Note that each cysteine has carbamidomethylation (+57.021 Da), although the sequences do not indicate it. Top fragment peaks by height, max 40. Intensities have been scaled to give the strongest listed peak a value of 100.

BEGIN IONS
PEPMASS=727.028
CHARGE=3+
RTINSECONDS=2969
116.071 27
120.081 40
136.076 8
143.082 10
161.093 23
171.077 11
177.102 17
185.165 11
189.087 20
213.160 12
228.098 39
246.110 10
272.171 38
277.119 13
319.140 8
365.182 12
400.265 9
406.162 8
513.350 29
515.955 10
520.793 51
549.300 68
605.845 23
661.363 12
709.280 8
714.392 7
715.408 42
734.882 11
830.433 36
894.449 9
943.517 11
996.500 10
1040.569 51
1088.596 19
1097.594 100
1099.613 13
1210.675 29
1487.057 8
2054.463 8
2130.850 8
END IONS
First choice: STGFGNFEEIGPLDSDLKPR (confidence 99%)
Formula: C96H147N25O33 | Intensity explained: 78% | Bond coverage: 12 of 19 | Protein: Retinoid-inducible serine carboxypeptidase (SCPEP1, Q9HB40) | Position in protein: 82-101 | Observed mass: 2178.062 Da | Order taken from the database: S1-T2, F4-F7, S15-D16, P19-R20
Marked peaks:
272.171 y2
400.265 y3
513.350 y4
715.408 y6
830.433 y7
943.517 y8
1040.569 y9
520.793 y9(2+)
1097.594 y10
549.300 y10(2+)
1210.675 y11
605.845 y11(2+)
734.882 y13(2+)
189.087 b2
246.110 b3
661.363 y12-H2O(2+)
171.077 b2-H2O
228.098 b3-H2O
161.093 a2
277.119 internal FE
319.140 internal FGN
406.162 internal FEE
120.081 Imm-F

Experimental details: Sample organism: Homo sapiens. The data were collected using HCD fragmentation.